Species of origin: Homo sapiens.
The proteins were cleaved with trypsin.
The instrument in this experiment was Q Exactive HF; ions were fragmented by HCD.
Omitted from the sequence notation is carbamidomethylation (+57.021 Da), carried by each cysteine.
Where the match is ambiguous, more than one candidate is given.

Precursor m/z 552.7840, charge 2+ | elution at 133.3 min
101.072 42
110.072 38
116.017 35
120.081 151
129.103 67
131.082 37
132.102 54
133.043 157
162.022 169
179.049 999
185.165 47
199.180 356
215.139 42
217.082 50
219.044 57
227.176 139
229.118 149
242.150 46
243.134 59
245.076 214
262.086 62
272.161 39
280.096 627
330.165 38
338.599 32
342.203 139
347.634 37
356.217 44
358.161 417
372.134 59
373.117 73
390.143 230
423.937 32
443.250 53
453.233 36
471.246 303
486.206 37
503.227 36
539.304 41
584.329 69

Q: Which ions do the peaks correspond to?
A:
y1 179.049
y2 280.096
b2 227.176
b3 342.203
b4 471.246
b5 584.329
y2-H2O 262.086
y3-H2O 390.143
y4-H2O 503.227
b4-H2O 453.233
a2 199.180
a4 443.250
internal EL-CO 215.139
internal DE-CO 217.082
internal LD 229.118
internal LQ 242.150
internal EL 243.134
internal DE 245.076
internal ELL 356.217
internal LDE 358.161
Q immonium 101.072
C(cam) immonium 133.043

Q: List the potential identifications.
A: ILDELLQTC, probability 99%

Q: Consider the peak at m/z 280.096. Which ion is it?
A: For m/z 280.096, the assignment is y2: the last 2 residues (TC), charge 1+.